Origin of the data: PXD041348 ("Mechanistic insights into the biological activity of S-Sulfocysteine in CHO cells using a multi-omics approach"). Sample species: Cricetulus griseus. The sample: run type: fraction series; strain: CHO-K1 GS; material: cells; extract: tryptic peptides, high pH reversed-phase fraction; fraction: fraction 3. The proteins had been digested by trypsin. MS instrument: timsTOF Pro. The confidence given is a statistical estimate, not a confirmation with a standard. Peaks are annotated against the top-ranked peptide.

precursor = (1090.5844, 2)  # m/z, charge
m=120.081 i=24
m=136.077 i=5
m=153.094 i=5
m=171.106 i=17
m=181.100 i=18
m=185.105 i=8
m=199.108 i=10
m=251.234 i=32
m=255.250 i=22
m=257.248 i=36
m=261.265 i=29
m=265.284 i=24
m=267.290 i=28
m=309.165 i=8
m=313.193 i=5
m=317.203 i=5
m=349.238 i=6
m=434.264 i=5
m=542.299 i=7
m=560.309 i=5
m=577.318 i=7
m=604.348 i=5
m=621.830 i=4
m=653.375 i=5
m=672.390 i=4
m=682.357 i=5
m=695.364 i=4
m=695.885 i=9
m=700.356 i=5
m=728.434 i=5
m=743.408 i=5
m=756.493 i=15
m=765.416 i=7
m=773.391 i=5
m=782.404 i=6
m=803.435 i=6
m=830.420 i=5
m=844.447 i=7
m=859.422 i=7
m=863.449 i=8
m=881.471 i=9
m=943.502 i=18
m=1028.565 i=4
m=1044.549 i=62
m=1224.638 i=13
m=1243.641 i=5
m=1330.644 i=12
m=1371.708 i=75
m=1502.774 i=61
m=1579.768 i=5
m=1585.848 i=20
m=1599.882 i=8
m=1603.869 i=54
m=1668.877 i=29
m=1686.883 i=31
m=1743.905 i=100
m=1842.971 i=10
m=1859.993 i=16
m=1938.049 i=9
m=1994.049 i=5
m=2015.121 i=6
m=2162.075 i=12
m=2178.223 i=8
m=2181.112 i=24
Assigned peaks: b14-H2O at 1743.905, b10-H2O at 1371.708, b7 at 1044.549, b12 at 1603.869, b13-H2O at 1686.883, F immonium at 120.081, b12-H2O at 1585.848, b6 at 943.502, b9-H2O at 1224.638, b15-H2O at 1842.971, internal-PT at 199.108, y6 at 577.318, b5 at 844.447, b1 at 434.264, internal-PTFLT at 560.309
Candidates, best first:
* [TMTpro]-EPPTDVTPTFLTTGVLST, likely, 80%
Measured neutral mass: 2179.154 Da